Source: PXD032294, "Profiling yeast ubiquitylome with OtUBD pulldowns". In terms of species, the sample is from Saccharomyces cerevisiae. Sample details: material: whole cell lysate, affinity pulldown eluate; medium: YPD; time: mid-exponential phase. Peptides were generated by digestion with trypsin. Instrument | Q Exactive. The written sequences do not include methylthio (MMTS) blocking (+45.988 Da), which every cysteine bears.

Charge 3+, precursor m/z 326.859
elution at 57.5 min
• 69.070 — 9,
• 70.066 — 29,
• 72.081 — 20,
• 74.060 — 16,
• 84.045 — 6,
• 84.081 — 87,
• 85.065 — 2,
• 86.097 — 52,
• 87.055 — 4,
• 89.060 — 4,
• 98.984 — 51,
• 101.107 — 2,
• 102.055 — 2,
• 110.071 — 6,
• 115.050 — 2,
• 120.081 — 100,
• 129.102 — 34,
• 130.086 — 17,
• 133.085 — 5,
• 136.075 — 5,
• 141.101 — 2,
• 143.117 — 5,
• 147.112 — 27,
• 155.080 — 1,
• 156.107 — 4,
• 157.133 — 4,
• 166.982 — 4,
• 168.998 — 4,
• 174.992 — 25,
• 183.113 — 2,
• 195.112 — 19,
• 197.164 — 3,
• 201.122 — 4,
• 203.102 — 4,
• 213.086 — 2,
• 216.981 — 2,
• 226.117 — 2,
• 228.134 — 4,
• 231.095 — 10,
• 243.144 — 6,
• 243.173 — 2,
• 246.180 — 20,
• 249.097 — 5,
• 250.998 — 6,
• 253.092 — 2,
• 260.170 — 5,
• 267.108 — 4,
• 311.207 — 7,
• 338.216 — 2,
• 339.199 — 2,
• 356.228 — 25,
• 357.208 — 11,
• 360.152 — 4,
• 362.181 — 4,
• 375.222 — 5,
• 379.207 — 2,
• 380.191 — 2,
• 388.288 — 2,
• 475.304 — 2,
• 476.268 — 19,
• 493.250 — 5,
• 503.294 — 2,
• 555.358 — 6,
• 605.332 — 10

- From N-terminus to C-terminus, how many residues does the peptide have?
  Length: 9 residues.

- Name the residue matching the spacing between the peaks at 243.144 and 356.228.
  Delta = 113.084; match: leucine or isoleucine (L/I) (residue mass 113.084).

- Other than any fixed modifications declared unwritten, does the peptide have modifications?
  No modification to report.

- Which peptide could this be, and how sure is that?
  1. KGGIFTEVK | almost certain

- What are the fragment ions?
  72.081 is Imm-V | 74.060 is y_1^2 | 84.045 is Imm-E-H2O | 84.081 is Imm-K-NH3 | 86.097 is Imm-L/I | 87.055 is GG-CO internal | 101.107 is a_1 | 102.055 is Imm-E | 115.050 is GG internal | 120.081 is Imm-F | 129.102 is y_1-H2O | 130.086 is y_1-NH3 | 147.112 is y_1 | 203.102 is TE-CO internal | 213.086 is TE-H2O internal | 226.117 is b_3-NH3 | 228.134 is GGI internal | 231.095 is TE internal | 243.144 is b_3 | 246.180 is y_2 | 338.216 is b_4-H2O | 339.199 is b_4-NH3 | 356.228 is b_4 | 357.208 is y_3-H2O | 375.222 is y_3 | 475.304 is a_5 | 476.268 is y_4 | 503.294 is b_5 | 605.332 is y_5-H2O

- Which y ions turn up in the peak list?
  y1, y2, y3 and y4.

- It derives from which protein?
  Ubiquitin-activating enzyme E1 1 (UBA1, P22515), residues 251 to 259.

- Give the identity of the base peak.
  Identity of m/z 120.081: Imm-F - the immonium ion of phenylalanine.

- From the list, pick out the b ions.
  b3, b4 and b5.